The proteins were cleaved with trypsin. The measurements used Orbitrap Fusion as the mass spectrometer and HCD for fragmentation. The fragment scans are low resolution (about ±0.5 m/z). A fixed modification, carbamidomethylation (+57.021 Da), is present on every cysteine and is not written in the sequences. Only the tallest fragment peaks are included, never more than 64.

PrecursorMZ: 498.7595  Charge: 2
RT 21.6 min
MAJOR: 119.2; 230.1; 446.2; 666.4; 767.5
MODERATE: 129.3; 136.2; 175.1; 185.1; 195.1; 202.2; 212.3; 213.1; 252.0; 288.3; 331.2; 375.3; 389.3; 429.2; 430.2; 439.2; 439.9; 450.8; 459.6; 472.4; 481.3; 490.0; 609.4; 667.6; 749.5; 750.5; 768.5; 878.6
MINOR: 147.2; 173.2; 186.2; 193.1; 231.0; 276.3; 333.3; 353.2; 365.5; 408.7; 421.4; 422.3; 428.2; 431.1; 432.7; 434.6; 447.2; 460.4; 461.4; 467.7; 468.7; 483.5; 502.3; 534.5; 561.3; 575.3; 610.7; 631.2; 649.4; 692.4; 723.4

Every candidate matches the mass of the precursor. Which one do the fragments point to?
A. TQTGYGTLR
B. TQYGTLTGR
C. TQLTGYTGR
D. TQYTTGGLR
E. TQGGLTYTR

A, TQTGYGTLR. Tally of matched b and y ions: 10 for A, 5 for B, 4 for C, 5 for D and 5 for E.

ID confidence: almost certain
Fragment assignments:
136.2 immonium Y
175.1 y1
202.2 a2
213.1 b2-NH3
230.1 b2
288.3 y2
331.2 b3
375.3 y7-H2O 2+
389.3 y3
428.2 y4-H2O
429.2 y4-NH3
439.2 y8-H2O 2+
446.2 y4
447.2 y4 M+1
490.0 precursor-H2O 2+
609.4 y5
649.4 y6-NH3
666.4 y6
667.6 y6 M+1
692.4 b7-NH3
749.5 y7-H2O
767.5 y7
768.5 y7 M+1
878.6 y8-NH3